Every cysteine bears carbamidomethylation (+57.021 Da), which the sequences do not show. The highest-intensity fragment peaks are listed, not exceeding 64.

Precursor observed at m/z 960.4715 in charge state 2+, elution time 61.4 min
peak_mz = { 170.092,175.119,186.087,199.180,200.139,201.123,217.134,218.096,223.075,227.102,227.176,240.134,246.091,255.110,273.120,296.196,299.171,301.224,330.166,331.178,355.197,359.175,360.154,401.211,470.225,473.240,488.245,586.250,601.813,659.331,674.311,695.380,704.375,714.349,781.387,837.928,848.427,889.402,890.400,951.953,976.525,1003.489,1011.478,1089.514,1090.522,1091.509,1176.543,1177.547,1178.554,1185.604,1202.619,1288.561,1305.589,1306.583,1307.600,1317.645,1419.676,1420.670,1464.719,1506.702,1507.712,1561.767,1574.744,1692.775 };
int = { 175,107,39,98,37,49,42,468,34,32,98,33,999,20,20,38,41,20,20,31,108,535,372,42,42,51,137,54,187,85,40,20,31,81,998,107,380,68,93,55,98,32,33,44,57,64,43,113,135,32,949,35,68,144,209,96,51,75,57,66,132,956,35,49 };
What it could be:
1) NMIPFDPEKPMTTSGVR, firm, 99%
PTMs: none
Chemical formula: C83H134N22O26S2
Monoisotopic mass: 1918.9281 Da
Precursor mass error: +0.2 ppm
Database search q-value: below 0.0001
Protein: Serine hydroxymethyltransferase (glyA, Q1D345)
Position in protein: 344-360
Precursor neutral mass: 1918.928 Da
Order taken from the database: N1-M2, P7-E8, P10-V16
Fragment annotation:
175.119: y1+
218.096: a2+
227.102: internal PE
246.091: b2+
331.178: a3+
355.197: internal PEK
359.175: b3+
360.154: internal PFD
401.211: y4-NH3+
470.225: internal DPEK
473.240: internal IPFD
586.250: internal PFDPE
601.813: y11++
659.331: y12++
714.349: internal PFDPEK
781.387: y14++
837.928: y15++
848.427: y8+
951.953: precursor-NH3++
976.525: y9+
1202.619: y11+
1317.645: y12+
1464.719: y13+
1561.767: y14+
Further peaks fit a co-eluting peptide: LLGQSIESSLSQADSPER, charge 2, m/z 958.98; its peaks: b2+ 227.176, y4+ 488.245, y6+ 674.311, y8+ 889.402, y10+ 1089.514, y11+ 1176.543, y12+ 1305.589

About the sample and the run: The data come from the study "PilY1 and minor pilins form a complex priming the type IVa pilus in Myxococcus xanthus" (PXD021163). The sample material stems from Myxococcus xanthus DK 1622. Cells lysed in 2% SLS at 95 °C, reduced (TCEP), alkylated (iodoacetamide), acetone precipitated, trypsin digested, C18 desalted; nanoLC C18 120 min gradient on Q Exactive Plus, data-dependent MS/MS, label-free quantification (iBAQ). The proteins were cleaved with trypsin.